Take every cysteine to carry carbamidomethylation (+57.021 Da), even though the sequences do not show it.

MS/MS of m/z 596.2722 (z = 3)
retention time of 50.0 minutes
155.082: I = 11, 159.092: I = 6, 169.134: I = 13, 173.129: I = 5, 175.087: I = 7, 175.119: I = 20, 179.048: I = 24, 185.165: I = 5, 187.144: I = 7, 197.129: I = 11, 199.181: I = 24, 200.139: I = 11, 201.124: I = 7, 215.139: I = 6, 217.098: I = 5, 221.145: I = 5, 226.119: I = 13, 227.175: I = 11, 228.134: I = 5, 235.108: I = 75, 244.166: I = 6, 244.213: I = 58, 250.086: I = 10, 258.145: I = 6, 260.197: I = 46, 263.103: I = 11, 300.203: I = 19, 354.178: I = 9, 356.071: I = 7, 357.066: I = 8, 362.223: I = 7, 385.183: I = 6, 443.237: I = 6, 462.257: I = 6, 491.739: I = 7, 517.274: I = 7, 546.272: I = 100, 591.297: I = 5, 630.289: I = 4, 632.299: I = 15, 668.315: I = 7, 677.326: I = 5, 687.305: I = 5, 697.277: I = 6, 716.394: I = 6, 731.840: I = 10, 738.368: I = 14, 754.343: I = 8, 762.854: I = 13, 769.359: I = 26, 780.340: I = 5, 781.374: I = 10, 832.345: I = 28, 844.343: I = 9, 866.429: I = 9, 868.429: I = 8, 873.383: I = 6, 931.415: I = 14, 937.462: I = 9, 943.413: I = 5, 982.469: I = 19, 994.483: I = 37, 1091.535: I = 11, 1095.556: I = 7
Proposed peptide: DFGNEELNVHDQVDR [99%]
Modifications: none
Molecular formula: C74H111N23O29
Monoisotopic mass: 1785.7918 Da
Error: +1.7 ppm
Explained intensity: 27%
Cleavages seen: 9 of 14
Protein: Serine/threonine-protein kinase TOR (EHI_169320, C4M249)
Location: 2306-2320
Taxon: Entamoeba histolytica
Observed mass: 1785.795 Da
Ions assigned: 175.119 = y1; 235.108 = a2; 263.103 = b2; 385.183 = y6++; 491.739 = y8++; 517.274 = y4; 632.299 = y5; 668.315 = y11-H2O++; 677.326 = y11++; 754.343 = y13-NH3++; 762.854 = y13++; 769.359 = y6; 868.429 = y7; 982.469 = y8; 1095.556 = y9
Likely also present: VPGAQFESDIK (2+, m/z 595.81): 197.129 = b2; 260.197 = y2; 462.257 = y4; 591.297 = y5; 738.368 = y6; 866.429 = y7; 931.415 = b9; 937.462 = y8; 994.483 = y9; 1091.535 = y10

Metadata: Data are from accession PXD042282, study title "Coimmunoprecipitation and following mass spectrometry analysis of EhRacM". Organism: Entamoeba histolytica HM-1:IMSS. Sample details: strain: HM-1:IMSS; material: trophozoites; genotype: empty vector (pEhEx-HA mock); treatment: DSP crosslinking; medium: BIS medium; extract: anti-HA co-immunoprecipitation eluate. Peptides were generated by digestion with trypsin. Run on Orbitrap Fusion Lumos.